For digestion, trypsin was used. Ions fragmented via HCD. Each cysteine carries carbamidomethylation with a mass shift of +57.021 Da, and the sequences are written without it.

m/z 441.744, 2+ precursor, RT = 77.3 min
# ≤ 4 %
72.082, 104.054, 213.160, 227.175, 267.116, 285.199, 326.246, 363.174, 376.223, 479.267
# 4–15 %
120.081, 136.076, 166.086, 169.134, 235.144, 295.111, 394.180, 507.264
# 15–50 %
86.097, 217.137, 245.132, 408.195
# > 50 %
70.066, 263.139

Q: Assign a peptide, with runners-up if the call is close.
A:
#1 IMYVIPF | 0.95

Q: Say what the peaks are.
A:
mz,ion
166.086,y1
263.139,y2
376.223,y3
245.132,b2
408.195,b3
507.264,b4
217.137,a2
479.267,a4
213.160,int. VI
267.116,int. MY-CO
295.111,int. MY
394.180,int. MYV
70.066,imm. P
72.082,imm. V
86.097,imm. L/I
104.054,imm. M
120.081,imm. F
136.076,imm. Y